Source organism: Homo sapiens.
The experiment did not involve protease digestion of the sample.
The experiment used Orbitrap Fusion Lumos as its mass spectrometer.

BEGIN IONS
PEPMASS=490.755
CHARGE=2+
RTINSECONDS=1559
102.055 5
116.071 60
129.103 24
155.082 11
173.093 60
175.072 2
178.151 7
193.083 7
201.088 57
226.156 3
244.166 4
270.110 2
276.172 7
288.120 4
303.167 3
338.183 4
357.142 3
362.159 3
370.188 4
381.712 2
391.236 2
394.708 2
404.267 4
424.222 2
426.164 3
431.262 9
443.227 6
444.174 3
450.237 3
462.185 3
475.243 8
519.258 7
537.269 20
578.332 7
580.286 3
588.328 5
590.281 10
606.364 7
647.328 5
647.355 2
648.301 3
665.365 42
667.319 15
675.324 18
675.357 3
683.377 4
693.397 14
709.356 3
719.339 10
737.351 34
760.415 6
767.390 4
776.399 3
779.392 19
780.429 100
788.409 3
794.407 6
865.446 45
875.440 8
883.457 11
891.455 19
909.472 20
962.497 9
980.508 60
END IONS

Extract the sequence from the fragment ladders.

The precursor ion at m/z 490.755 carries charge 2+, so its neutral mass is 979.495 Da.

y ions: C-terminus first, starting mass water plus a proton (19.018):
y1 116.071: +97.053 = P
y2 244.166: +128.095 = K
y3 391.236: +147.070 = F
y5 606.364: +215.128 = a mass that would fit K + S
y6 693.397: +87.033 = S
y7 780.429: +87.032 = S
y8 909.472: +129.043 = E
From the last y ion up to MH+: 71.03 = A

b ladder, read from the N-terminal end, beginning with a proton (1.007):
b2 201.088: +200.081 = a mass that would fit A + E, or C + P
b3 288.120: +87.032 = S
b5 462.185: +174.065 = a mass that would fit A + C, or S + S
b6 590.281: +128.096 = K
b7 737.351: +147.070 = F
b8 865.446: +128.095 = K
Last b ion to whole peptide (MH+, less water): 97.05 = P

From b 462.185, y 606.364 and the neutral mass: 87.04 = S

The matched sequence, AESSSKFKP, has a theoretical mass of 979.497 Da.

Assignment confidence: 0.99
Interpreted peaks: 116.07 [y1 +P], 244.17 [y2 +K], 391.24 [y3 +F], 606.36 [y5 +SK], 693.40 [y6 +S], 780.43 [y7 +S], 909.47 [y8 +E], 201.09 [b2 +AE], 288.12 [b3 +S], 462.19 [b5 +SS], 590.28 [b6 +K], 737.35 [b7 +F], 865.45 [b8 +K], 226.16 [y2-H2O], 381.71 [y7-H2O(2+)], 891.46 [y8-H2O], 270.11 [b3-H2O], 357.14 [b4-H2O], 444.17 [b5-H2O], 719.34 [b7-H2O], 424.22 [b8-H2O(2+)], 173.09 [a2], 709.36 [a7], 980.51 [p], 175.07 [int(SS)], 276.17 [int(KF)], 303.17 [int(SSK)], 404.27 [int(KFK)], 450.24 [int(SSKF)], 102.06 [immonium E]
Apparently also in the isolation window: AEISHHISS, charge 2, m/z 490.74; its peaks: 193.08 [y2], 443.23 [y4], 580.29 [y5], 667.32 [y6], 675.32 [b6], 788.41 [b7], 875.44 [b8]